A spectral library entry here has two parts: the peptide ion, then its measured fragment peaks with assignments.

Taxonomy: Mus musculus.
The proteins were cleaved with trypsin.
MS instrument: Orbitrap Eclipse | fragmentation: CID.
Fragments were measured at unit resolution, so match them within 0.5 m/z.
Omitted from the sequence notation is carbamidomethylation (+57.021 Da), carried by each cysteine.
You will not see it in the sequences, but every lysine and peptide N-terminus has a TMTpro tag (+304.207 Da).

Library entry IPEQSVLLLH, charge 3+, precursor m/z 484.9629
(156.1, 57) / (227.1, 56) / (258.2, 37) / (269.3, 84) y2 / (297.7, 21) /
(308.8, 18) / (322.8, 105) / (331.5, 76) / (337.1, 20) / (341.3, 40) y6^2 /
(350.1, 21) / (355.2, 162) / (372.8, 18) / (382.4, 148) y3 / (383.4, 38) y3 isotope /
(386.3, 20) / (387.0, 368) b4^2 / (396.5, 86) y7-H2O^2 / (402.4, 42) / (405.5, 155) y7^2 /
(416.7, 18) / (417.4, 25) / (418.5, 608) b1 / (421.5, 349) b5-H2O^2 / (427.4, 21) /
(428.5, 27) / (430.5, 331) b5^2 / (449.5, 28) / (451.5, 32) / (452.3, 24) /
(457.3, 28) / (461.9, 24) / (465.9, 34) / (467.2, 48) / (468.3, 29) /
(470.1, 18) / (471.0, 999) b6-H2O^2 / (473.4, 713) / (474.2, 17) / (476.2, 82) /
(495.6, 568) y4 / (501.0, 35) / (509.6, 150) y9-H2O^2 / (510.5, 30) / (518.5, 215) y9^2 /
(527.5, 19) / (536.5, 214) b7^2 / (593.1, 181) b8^2 / (594.5, 228) y5 / (595.3, 78) y5 isotope /
(644.5, 170) b3 / (645.3, 33) / (649.5, 30) / (650.0, 44) / (663.6, 30) /
(681.7, 471) y6 / (727.0, 18) / (772.5, 37) b4 / (791.7, 31) / (792.7, 33) /
(809.6, 75) y7 / (810.5, 21) y7 isotope / (841.8, 83) / (859.5, 34) b5
Estimated confidence: firm, 99%